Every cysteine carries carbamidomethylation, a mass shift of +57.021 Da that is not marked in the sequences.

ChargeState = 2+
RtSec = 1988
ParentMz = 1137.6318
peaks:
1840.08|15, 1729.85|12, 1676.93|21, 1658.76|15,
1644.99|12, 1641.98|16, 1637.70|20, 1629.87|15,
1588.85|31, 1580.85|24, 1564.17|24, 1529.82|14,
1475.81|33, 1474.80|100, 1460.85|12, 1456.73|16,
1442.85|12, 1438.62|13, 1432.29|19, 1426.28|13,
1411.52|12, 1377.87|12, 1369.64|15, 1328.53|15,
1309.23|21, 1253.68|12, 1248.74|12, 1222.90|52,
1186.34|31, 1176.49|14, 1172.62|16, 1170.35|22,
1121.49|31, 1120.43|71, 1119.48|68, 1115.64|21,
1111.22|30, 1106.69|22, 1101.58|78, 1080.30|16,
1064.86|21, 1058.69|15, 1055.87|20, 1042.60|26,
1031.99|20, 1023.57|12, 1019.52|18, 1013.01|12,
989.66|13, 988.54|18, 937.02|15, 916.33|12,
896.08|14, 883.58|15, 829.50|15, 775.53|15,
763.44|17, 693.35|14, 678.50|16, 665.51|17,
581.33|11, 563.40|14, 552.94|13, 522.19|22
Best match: IVATTLSNPELFKEWKGNVK (prob. 0.90)
Formula: C105H168N26O30; Calculated mass: 2273.2420 Da; Precursor error: +3.1 ppm; Explained intensity: 21%; Backbone bonds with an ion: 6 of 19; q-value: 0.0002; Source protein: Aspartate aminotransferase, cytoplasmic (Got1, P13221); Position in protein: 306-325
Explained peaks:
988.54: y8
1248.74: y10
1377.87: y11
1474.80: y12
1588.85: y13
1729.85: b15
1456.73: y12-H2O
1658.76: y14-NH3
581.33: b6-H2O
1840.08: b16-H2O
989.66: y8 isotope
1475.81: y12 isotope

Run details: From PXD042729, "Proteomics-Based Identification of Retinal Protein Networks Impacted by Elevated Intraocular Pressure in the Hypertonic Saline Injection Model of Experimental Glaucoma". Sample species: Rattus norvegicus. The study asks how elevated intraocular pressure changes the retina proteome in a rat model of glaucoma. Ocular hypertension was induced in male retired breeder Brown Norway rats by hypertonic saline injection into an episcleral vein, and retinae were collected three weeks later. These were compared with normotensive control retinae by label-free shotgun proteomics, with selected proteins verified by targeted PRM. Experimental condition: strain: Brown Norway; material: retina; health: ocular hypertension; treatment: hypertonic saline episcleral vein injection; time: 3 weeks after ocular hypertension. The proteins were cleaved with trypsin. Spectra were acquired on LTQ Orbitrap Velos. MS2 resolution: low (0.5 m/z tolerance).